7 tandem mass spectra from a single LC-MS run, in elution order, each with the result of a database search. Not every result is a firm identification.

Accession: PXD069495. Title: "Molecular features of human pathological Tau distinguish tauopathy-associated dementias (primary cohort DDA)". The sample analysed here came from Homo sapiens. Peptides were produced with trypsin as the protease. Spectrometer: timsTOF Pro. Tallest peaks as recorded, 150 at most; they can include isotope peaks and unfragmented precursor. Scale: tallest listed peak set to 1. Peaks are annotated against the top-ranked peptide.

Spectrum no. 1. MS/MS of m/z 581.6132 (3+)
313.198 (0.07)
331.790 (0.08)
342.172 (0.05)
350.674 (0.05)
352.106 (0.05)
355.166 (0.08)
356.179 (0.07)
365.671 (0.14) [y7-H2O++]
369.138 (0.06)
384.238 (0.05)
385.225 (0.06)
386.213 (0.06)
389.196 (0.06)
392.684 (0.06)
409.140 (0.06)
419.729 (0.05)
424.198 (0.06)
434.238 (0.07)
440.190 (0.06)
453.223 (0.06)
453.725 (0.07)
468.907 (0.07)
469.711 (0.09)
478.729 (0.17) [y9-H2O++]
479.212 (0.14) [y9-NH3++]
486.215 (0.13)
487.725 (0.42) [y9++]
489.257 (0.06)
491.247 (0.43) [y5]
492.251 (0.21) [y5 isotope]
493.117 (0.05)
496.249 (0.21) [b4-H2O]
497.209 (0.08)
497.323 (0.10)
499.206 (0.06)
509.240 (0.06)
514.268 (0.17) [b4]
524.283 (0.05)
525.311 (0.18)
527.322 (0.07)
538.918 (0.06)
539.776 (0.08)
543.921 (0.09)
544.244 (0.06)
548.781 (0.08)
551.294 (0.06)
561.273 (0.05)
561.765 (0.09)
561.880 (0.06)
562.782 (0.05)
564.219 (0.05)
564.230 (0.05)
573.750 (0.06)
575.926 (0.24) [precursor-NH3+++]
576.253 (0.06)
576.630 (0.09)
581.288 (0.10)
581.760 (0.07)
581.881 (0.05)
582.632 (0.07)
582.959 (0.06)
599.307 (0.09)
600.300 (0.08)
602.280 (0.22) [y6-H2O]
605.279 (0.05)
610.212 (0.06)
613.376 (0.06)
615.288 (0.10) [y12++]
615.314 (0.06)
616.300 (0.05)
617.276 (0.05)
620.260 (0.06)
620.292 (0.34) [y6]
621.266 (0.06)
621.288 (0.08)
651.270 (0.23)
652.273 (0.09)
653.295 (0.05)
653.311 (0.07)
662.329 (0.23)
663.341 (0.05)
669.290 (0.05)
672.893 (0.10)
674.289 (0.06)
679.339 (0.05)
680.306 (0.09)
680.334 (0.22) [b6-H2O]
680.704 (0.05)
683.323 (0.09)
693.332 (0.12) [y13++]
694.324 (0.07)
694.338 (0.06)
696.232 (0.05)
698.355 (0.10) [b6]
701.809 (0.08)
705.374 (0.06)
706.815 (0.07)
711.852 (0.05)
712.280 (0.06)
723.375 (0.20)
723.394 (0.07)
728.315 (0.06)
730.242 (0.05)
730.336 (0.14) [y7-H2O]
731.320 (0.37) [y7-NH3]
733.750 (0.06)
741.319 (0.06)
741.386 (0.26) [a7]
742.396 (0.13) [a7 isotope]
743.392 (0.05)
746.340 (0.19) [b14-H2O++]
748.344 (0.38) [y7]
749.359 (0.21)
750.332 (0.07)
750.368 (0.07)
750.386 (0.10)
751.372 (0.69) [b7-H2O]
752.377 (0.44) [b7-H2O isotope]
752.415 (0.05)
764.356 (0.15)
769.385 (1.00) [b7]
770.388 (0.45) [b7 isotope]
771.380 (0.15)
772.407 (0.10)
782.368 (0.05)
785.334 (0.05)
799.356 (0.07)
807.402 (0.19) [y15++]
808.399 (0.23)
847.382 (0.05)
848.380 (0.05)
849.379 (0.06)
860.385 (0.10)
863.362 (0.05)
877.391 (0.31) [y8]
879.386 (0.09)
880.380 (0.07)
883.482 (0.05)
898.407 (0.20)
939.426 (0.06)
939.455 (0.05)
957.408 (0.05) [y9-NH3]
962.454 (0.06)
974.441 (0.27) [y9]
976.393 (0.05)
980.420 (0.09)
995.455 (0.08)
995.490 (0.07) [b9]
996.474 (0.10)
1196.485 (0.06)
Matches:
1) EDLRPSAPQ(+0.98)QEGEASK | secure, 99%
PTMs: deamidation on Q9
Bond coverage: 9 of 15
Protein match: Gamma-synuclein (SNCG, O76070)
Position in protein: 98-113
Protein's organism: Homo sapiens
Measured neutral mass: 1741.818 Da

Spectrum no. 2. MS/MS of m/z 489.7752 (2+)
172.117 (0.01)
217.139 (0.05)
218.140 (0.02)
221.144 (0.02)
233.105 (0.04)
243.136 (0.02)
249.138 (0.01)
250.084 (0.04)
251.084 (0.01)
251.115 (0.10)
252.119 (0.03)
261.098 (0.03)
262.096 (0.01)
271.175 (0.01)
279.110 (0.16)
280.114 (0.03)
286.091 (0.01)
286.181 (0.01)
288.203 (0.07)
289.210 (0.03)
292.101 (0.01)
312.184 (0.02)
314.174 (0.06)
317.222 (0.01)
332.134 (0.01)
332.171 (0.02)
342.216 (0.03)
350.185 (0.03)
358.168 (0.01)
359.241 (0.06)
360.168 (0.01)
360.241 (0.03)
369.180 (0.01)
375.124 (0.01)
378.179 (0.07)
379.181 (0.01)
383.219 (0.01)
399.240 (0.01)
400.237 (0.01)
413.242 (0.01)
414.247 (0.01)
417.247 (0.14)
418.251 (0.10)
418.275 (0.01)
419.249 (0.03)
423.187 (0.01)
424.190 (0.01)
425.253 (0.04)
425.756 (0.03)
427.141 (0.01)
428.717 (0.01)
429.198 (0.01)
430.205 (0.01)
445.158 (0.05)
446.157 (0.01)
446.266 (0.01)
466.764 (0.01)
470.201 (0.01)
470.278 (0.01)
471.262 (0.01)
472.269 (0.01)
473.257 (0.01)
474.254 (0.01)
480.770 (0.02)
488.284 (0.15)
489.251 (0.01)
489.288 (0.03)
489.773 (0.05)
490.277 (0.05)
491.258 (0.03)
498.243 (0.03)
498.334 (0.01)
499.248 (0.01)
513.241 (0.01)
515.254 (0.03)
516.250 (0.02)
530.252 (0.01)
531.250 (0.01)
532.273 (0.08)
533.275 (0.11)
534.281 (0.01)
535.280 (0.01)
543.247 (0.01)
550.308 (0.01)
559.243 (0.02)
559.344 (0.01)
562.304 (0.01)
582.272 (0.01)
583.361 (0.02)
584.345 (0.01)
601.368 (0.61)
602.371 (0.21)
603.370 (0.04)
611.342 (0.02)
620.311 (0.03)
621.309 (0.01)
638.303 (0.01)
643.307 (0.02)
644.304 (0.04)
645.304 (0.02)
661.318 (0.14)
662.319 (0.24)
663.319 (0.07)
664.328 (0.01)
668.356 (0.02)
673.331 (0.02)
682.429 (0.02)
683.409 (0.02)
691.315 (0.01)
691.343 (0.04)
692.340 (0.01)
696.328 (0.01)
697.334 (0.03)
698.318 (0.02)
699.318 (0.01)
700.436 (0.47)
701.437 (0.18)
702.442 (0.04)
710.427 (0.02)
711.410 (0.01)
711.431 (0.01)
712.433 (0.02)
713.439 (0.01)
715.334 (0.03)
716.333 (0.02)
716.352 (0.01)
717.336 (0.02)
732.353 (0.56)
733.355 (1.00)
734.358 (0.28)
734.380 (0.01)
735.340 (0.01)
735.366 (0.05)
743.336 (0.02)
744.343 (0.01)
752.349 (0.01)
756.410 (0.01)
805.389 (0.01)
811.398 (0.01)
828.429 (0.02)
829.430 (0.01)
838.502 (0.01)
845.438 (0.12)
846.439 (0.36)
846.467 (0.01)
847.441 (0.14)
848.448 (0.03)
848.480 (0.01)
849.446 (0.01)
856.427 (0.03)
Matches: no confident match
Measured neutral mass: 977.536 Da

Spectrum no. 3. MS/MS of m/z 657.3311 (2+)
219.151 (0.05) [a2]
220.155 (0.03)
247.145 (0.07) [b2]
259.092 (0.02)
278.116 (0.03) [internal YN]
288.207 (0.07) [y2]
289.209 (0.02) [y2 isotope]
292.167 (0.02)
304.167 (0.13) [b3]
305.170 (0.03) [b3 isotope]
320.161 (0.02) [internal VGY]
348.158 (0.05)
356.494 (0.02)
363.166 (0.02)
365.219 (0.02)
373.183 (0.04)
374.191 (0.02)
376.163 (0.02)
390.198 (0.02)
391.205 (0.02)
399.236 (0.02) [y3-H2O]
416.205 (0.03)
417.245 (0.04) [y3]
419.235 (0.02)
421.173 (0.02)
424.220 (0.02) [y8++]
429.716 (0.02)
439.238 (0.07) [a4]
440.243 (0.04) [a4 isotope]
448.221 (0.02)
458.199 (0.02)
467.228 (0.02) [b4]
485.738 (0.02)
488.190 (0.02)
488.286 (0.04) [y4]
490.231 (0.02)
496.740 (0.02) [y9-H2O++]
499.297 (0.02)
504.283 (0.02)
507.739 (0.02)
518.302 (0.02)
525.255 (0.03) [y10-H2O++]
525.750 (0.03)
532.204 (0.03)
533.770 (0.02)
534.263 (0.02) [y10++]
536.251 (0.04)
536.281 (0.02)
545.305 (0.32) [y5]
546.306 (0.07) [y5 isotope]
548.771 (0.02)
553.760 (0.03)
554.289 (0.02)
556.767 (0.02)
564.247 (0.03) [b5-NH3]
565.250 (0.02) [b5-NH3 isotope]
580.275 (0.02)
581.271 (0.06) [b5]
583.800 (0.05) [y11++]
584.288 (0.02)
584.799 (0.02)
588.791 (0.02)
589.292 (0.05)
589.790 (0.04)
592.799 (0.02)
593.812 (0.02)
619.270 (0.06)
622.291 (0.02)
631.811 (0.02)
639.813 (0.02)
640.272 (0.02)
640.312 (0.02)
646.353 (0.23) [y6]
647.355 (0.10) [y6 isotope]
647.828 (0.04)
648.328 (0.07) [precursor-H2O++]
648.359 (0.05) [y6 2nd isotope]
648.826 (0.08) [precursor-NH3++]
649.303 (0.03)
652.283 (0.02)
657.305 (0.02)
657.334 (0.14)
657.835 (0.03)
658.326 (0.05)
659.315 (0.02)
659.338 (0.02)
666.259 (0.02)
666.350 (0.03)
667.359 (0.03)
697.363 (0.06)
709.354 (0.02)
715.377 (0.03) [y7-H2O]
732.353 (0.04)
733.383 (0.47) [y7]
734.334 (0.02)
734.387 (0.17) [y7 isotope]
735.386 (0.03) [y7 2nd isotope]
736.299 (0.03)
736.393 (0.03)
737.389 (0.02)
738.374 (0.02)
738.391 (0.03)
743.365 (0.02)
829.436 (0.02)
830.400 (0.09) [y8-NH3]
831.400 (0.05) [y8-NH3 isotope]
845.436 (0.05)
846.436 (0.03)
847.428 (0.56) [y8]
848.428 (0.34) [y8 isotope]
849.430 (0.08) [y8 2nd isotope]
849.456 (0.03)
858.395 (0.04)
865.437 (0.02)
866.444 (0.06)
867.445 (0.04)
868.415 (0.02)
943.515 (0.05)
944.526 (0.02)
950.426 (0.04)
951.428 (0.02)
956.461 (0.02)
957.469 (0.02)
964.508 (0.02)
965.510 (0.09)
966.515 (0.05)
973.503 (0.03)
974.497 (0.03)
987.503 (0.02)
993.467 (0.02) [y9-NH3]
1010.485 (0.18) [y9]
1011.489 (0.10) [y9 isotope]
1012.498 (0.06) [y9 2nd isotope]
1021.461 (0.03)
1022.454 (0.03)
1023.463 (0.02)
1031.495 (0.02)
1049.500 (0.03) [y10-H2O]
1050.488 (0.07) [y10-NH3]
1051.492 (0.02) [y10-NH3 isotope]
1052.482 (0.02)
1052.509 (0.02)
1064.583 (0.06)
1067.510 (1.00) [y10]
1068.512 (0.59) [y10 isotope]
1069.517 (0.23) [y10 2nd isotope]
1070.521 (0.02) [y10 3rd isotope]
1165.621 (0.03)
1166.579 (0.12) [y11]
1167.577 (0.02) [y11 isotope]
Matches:
1) FVGYNSTGAELR | secure, 99%
PTMs: none
Bond coverage: 10 of 11
Protein match: Synaptotagmin-1 (SYT1, P21579)
Position in protein: 378-389
Protein's organism: Homo sapiens
Measured neutral mass: 1312.648 Da

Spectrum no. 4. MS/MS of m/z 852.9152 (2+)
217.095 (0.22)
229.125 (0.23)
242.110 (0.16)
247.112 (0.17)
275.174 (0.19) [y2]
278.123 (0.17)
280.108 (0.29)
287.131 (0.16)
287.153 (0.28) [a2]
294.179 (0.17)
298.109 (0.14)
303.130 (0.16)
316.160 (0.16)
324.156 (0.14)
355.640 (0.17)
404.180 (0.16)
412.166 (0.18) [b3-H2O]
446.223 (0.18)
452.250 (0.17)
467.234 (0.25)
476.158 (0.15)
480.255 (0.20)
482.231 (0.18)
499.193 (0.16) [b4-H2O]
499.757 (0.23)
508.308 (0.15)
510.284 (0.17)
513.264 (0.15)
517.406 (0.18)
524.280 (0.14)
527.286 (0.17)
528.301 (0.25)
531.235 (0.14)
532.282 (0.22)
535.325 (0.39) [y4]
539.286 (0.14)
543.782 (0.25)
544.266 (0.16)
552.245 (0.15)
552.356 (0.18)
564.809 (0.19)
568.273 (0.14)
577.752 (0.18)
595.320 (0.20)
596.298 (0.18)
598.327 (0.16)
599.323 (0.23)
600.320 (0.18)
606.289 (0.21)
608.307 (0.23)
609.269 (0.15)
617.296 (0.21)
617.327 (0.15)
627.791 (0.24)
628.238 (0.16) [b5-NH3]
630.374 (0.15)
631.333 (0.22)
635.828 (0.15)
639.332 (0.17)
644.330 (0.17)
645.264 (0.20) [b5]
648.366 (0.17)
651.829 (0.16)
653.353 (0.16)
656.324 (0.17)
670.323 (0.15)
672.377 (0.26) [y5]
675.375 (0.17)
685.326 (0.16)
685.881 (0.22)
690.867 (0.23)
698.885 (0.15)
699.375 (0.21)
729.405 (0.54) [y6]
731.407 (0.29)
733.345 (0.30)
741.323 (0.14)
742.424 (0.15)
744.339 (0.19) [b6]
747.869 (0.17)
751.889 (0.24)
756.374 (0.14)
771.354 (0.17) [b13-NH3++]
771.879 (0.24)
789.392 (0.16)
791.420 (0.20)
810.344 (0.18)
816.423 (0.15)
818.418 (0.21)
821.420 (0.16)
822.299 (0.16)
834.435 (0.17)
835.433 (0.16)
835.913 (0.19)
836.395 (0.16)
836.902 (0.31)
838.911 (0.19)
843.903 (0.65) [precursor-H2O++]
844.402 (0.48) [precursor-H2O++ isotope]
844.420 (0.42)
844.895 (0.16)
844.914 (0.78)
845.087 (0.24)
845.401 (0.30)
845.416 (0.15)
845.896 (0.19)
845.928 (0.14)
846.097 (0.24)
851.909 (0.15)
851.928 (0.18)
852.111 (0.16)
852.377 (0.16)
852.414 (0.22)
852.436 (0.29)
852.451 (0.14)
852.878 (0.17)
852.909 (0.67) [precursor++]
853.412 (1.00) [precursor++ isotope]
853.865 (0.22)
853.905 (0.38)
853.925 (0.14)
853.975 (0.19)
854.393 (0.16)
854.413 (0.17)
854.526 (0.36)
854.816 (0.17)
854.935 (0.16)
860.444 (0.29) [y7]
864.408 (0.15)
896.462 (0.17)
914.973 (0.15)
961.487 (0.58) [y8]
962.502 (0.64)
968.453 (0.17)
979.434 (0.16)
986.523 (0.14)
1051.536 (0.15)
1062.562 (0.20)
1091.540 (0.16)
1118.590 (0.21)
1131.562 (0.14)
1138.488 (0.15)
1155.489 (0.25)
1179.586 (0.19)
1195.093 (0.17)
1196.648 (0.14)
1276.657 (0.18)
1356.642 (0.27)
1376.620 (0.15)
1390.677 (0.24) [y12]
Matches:
1) QWDSQVTMGHLFQK | secure, 99%
PTMs: none
Bond coverage: 8 of 13
Protein match: Active breakpoint cluster region-related protein (ABR, Q12979)
Position in protein: 163-176
Protein's organism: Homo sapiens
Measured neutral mass: 1703.816 Da

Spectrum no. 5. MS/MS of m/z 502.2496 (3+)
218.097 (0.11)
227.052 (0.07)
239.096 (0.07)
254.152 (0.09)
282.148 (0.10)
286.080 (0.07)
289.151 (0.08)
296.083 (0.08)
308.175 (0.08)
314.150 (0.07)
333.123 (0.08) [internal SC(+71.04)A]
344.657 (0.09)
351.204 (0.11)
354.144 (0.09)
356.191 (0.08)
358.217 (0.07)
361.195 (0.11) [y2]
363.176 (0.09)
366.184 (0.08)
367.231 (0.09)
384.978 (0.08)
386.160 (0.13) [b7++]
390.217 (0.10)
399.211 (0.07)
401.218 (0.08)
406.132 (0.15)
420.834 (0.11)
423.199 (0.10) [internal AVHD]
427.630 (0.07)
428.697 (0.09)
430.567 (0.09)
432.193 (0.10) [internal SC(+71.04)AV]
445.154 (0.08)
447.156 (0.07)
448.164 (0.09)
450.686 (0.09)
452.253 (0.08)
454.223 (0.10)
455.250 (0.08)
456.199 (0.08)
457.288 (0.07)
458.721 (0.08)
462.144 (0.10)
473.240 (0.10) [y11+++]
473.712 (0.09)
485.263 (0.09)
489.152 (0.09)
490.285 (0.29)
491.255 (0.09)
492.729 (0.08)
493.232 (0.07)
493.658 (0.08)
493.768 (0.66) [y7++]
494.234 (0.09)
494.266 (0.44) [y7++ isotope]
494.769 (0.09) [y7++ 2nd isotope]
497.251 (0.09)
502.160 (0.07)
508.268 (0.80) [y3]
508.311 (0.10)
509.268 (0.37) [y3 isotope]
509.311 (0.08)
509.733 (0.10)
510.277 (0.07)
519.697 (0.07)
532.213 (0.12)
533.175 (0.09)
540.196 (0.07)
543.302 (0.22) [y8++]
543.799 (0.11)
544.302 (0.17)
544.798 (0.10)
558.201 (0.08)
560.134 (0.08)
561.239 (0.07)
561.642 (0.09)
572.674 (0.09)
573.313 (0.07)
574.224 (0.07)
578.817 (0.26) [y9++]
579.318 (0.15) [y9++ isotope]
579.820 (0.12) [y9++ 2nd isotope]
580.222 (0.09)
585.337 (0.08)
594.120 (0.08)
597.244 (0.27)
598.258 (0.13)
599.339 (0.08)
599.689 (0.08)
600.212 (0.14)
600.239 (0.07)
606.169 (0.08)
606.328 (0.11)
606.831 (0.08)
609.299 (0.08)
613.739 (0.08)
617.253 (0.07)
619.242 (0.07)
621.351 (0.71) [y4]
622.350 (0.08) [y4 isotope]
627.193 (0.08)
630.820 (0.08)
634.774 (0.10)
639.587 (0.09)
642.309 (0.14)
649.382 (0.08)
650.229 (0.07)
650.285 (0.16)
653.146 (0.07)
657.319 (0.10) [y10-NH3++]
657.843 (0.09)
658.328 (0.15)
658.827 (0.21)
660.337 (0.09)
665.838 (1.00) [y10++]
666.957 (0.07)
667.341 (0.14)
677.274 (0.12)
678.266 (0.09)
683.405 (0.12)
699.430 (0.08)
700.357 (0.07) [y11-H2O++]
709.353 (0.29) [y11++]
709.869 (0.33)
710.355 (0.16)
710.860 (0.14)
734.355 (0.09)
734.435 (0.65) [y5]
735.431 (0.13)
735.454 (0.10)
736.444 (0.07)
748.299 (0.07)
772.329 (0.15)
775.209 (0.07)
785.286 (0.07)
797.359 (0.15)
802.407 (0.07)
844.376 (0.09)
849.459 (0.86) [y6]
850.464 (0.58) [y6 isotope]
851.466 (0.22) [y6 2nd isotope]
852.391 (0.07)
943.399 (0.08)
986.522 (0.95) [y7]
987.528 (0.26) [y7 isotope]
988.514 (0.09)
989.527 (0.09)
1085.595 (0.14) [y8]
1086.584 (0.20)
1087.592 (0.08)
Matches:
1) SSC(+71.04)AVHDLIFWR | secure, 99%
PTMs: propionamide on C3
Bond coverage: 10 of 11
Measured neutral mass: 1503.727 Da

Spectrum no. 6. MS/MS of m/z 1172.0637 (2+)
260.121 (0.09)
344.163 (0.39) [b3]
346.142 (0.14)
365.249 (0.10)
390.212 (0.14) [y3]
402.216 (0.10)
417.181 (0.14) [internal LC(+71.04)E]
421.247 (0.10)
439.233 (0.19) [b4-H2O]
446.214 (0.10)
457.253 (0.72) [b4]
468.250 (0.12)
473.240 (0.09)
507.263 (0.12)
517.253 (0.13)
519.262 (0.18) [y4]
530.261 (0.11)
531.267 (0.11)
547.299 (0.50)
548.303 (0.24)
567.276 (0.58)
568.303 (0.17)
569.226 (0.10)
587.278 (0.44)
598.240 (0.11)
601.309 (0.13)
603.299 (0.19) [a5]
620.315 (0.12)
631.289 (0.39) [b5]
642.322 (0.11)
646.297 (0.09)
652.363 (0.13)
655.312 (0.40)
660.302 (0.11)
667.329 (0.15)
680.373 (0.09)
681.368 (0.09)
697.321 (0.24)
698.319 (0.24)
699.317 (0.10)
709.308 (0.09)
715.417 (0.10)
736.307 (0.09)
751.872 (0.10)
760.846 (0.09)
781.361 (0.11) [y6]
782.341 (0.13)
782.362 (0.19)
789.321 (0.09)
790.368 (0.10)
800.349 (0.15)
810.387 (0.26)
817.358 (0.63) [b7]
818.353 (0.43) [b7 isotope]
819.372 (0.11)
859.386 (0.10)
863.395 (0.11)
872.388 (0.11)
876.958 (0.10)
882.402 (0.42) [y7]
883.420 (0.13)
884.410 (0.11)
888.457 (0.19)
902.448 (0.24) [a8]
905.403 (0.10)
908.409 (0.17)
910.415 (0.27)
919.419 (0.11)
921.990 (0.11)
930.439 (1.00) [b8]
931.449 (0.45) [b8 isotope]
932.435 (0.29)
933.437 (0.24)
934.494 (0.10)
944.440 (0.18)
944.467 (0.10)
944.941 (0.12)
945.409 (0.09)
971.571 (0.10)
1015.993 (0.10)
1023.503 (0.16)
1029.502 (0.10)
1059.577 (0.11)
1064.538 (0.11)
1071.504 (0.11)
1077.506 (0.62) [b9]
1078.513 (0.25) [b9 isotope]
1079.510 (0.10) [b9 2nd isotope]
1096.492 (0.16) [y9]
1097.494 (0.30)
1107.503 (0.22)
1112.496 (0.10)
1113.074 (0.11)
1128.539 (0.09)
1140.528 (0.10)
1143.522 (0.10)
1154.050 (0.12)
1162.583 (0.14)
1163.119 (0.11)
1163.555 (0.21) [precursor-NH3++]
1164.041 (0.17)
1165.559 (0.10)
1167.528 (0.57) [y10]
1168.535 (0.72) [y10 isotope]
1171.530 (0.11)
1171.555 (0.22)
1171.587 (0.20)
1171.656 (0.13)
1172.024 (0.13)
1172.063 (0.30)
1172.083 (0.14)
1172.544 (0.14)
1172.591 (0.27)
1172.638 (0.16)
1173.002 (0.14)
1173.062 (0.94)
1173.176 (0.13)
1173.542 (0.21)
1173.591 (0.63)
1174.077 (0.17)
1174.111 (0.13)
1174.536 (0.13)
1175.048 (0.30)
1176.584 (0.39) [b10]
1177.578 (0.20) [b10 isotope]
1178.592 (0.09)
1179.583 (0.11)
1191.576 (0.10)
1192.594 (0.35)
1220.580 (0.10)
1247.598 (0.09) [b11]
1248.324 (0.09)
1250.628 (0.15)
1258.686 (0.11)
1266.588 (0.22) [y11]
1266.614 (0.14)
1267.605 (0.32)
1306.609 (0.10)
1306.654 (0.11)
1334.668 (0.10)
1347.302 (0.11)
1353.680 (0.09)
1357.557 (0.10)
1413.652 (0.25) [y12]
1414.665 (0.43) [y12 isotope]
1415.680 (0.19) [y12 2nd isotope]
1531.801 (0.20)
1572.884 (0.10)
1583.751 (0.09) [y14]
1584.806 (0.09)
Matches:
1) (+27.99)-ALMLC(+71.04)EGLFVADVTDFEGWK | probable, 90%
PTMs: formylation on the N-terminus and propionamide on C5
Bond coverage: 13 of 19
Protein match: Galectin-3-binding protein (LGALS3BP, Q08380)
Position in protein: 522-541
Protein's organism: Homo sapiens
Measured neutral mass: 2342.113 Da

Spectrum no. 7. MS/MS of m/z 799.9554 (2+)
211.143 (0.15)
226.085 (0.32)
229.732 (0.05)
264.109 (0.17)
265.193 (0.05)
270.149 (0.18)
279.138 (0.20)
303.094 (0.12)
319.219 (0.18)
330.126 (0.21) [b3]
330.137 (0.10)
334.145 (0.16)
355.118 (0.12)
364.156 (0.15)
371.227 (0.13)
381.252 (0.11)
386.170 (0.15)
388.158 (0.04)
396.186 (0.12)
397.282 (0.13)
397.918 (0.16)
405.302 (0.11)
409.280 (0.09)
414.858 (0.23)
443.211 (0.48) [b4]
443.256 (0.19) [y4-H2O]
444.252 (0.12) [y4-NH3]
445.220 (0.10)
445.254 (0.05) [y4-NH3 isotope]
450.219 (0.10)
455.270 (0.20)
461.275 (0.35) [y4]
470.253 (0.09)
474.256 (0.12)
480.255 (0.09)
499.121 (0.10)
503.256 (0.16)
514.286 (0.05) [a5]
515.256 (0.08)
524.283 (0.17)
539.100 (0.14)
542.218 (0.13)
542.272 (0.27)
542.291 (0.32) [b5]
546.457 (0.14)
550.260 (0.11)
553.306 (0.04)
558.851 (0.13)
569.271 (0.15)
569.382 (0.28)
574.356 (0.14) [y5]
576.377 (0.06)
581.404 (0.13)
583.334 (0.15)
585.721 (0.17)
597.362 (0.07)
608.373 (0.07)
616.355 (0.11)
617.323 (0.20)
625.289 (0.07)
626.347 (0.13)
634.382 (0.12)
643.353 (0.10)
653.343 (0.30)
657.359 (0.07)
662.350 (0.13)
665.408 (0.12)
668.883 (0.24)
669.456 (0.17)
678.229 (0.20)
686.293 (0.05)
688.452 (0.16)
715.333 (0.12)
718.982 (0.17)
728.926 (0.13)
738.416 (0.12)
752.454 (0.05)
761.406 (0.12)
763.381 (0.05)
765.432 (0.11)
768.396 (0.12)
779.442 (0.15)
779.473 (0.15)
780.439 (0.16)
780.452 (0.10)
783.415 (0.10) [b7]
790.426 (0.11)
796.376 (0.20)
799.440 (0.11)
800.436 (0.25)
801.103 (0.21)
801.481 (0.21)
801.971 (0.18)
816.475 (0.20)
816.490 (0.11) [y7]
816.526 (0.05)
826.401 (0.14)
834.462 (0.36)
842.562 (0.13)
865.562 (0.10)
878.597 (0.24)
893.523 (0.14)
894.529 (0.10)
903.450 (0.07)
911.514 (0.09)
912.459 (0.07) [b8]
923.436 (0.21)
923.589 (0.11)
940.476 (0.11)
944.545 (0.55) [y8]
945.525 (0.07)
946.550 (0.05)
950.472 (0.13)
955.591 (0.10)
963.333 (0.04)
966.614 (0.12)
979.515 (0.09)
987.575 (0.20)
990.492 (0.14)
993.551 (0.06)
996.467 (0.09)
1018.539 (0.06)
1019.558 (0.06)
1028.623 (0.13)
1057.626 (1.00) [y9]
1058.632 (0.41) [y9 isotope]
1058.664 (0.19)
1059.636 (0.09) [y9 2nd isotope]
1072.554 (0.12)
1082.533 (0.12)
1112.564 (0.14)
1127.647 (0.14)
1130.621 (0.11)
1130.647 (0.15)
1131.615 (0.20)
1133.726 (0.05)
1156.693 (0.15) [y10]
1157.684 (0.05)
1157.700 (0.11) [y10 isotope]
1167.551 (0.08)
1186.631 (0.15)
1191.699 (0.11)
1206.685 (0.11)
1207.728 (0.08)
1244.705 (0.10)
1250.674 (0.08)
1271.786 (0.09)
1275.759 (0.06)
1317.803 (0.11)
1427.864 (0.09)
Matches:
1) (+27.99)-SVDLVIQELINTVK | probable, 85%
2) anything else | outside chance, 15%
PTMs: formylation on the N-terminus
Bond coverage: 8 of 13
Protein match: Dynamin-3 (DNM3, Q9UQ16)
Position in protein: 427-440
Protein's organism: Homo sapiens
Measured neutral mass: 1597.896 Da